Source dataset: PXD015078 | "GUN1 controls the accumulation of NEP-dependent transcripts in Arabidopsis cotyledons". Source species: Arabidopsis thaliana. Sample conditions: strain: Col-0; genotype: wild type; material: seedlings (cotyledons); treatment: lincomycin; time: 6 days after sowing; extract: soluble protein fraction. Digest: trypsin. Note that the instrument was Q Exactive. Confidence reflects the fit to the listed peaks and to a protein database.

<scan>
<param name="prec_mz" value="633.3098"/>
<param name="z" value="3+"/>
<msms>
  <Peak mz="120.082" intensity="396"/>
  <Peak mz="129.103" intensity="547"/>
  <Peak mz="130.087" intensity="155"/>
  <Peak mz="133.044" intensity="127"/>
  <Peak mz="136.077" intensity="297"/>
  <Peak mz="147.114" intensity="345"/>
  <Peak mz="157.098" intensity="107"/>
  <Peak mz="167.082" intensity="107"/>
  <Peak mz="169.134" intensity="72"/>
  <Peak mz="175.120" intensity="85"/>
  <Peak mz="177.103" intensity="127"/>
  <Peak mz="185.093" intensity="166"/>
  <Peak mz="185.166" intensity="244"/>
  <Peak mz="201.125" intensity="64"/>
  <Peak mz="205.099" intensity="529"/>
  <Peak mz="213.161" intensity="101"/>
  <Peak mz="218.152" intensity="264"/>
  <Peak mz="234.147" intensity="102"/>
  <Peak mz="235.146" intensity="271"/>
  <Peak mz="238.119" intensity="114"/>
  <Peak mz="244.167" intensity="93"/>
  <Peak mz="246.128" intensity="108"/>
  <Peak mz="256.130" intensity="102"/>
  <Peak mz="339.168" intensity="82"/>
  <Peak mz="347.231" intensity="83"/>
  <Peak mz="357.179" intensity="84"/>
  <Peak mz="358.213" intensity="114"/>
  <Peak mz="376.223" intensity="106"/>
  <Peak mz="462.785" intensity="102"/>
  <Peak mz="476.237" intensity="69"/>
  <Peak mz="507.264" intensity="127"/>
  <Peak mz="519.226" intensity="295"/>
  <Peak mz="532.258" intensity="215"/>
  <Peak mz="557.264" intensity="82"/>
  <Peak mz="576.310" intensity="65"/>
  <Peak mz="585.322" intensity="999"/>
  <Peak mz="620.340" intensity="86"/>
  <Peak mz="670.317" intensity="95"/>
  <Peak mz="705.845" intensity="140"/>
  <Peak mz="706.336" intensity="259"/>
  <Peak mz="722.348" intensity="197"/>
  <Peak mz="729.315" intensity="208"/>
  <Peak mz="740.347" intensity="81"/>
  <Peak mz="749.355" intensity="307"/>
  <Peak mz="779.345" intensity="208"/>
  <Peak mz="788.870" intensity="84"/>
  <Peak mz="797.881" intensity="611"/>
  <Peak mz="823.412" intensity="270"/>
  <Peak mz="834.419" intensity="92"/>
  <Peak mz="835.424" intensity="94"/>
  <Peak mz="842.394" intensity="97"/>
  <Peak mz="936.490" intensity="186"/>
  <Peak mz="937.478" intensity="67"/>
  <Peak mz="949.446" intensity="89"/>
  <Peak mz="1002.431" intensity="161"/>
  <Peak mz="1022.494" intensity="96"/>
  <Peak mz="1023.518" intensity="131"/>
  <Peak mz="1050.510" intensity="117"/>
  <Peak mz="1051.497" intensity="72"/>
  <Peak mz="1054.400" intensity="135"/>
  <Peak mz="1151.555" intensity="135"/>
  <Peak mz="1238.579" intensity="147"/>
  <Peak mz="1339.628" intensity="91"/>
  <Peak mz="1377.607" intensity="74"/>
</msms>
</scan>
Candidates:
  FGVPSATSTTDKTEEEAK 99%
Modified residues: none; Chemical formula: C80H128N20O33; Precursor error: +6.5 ppm; Share of listed intensity explained: 47%; Bond coverage: 14 of 17; Protein: Protein MODIFIER OF SNC1 11 (MOS11, Q9LZ08); Position in protein: 139-156; Stretches of unproven order: F1-G2, T13-E14
Marked peaks:
147.114	y1
218.152	y2
476.237	y4
706.336	y6
834.419	y7
949.446	y8
1050.510	y9
1151.555	y10
1238.579	y11
1339.628	y12
670.317	y12++
705.845	y13++
749.355	y14++
797.881	y15++
532.258	y15+++
205.099	b2
129.103	y1-H2O
130.087	y1-NH3
201.125	y2-NH3
740.347	y14-H2O++
788.870	y15-H2O++
177.103	a2
238.119	internal-PSA-H2O
256.130	internal-PSA
357.179	internal-PSAT
120.082	imm F
835.424	y7 iso1